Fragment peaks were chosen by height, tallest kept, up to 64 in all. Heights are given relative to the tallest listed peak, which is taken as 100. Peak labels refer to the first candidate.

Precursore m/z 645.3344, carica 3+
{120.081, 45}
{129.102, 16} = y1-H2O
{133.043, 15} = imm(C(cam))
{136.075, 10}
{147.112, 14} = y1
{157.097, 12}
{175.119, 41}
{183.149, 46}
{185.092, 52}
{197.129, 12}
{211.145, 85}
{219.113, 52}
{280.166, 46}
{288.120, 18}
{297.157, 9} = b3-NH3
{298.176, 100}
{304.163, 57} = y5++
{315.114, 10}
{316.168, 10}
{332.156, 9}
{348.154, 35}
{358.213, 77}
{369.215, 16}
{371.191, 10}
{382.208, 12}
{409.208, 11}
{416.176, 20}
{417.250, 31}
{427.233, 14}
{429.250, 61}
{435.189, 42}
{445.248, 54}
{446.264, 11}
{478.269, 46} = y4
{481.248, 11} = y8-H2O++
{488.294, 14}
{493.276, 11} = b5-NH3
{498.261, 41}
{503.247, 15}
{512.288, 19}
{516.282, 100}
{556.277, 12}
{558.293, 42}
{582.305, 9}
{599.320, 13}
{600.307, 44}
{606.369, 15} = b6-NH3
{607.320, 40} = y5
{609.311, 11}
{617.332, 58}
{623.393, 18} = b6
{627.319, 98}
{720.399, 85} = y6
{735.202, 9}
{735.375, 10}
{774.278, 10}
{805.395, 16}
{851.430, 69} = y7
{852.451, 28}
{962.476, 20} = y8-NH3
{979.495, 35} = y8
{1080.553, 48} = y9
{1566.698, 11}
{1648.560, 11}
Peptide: QGKPVIC[Carbamidomethyl]ATQMLESMIK (99%)
Formula: C82H144N22O25S3
Monoisotopic mass: 1932.9835 Da
Error: -1.1 ppm
Matched intensity: 25%
Bonds covered: 8 of 16
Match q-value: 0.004
Protein's organism: Trichoplusia ni
Residues the ladder does not order: Q1-I6, C7-A8, S14-I16

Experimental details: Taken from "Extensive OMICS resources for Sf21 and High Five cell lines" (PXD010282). The study covers Spodoptera frugiperda and Trichoplusia ni. Digestion: trypsin. Fragment m/z values are singly charged equivalents where a charge could be assigned, and as recorded otherwise.